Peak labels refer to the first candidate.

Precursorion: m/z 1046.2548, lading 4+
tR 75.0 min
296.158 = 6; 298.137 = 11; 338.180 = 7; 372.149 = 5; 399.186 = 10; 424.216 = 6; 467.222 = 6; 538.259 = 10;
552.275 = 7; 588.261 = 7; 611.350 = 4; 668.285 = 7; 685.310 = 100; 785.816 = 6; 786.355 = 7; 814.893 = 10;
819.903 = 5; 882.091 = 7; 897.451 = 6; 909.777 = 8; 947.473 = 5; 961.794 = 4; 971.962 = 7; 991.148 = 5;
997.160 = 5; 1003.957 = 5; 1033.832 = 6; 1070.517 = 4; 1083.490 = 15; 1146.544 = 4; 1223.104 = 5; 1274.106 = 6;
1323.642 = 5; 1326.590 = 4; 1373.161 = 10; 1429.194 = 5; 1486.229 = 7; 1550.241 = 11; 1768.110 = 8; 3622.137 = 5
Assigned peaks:
| m/z | ion |
|---|---|
| 588.261 | y5 |
| 685.310 | y6 |
| 786.355 | y7 |
| 1083.490 | y10 |
| 338.180 | b3 |
| 467.222 | b4 |
| 538.259 | b5 |
| 971.962 | b19(2+) |
| 1429.194 | b28(2+) |
| 1486.229 | b29(2+) |
| 991.148 | b29(3+) |
| 1550.241 | b30(2+) |
| 1033.832 | b30(3+) |
| 372.149 | y3-H2O |
| 668.285 | y6-NH3 |
| 819.903 | b16-NH3(2+) |
| 296.158 | internal-TPP |
| 298.137 | internal-EAP |
| 399.186 | internal-PAET |
| 424.216 | internal-PPTQ |
| 552.275 | internal-PPTQQ |
Proposed peptides:
- SIHEAPRPPEQGPTSAATDKPATATMTINQPAETPPTQQD: fairly high, 90%
PTMs: none
Formula: C176H281N51O65S
Error: -1.7 ppm
Explained intensity: 69%
Backbone bonds with an ion: 10 of 39
Protein: Taxilin gamma (txlng, A0A671UKP5)
Position in protein: 466-505
Protein's organism: Sparus aurata
Observed mass: 4180.990 Da

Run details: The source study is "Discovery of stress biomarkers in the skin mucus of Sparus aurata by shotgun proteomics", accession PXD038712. Derived from Sparus aurata. Protease: trypsin. The experiment used Q Exactive as its mass spectrometer.